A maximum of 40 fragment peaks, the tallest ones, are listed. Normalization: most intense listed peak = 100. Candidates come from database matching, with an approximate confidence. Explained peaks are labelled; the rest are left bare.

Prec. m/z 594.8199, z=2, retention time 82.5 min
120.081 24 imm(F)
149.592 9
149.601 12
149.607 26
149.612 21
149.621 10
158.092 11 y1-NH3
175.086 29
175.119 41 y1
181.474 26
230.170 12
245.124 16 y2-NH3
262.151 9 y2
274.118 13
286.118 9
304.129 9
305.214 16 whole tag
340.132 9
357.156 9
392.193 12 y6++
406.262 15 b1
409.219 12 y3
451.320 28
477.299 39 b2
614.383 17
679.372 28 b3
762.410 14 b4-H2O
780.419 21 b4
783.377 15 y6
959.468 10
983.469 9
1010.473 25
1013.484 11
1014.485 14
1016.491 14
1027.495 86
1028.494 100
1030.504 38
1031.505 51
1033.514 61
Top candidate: [+304.2071]-TAW[+15.9949]TFSR, probable
Elemental formula: C48[13C]7H82N12[15N]2O15
Calculated mass: 1187.6260 Da
Precursor mass error: -0.6 ppm
Share of listed intensity explained: 29%
Protein match: Lactoylglutathione lyase (Glo1, Q9CPU0)
Location: 89-95
Organism: Mus musculus
Order taken from the database: none

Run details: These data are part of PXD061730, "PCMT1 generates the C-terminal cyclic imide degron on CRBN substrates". Organisms in this study: Homo sapiens and Mus musculus. The digestion used trypsin. The instrument was Orbitrap Eclipse, and the fragmentation method was HCD.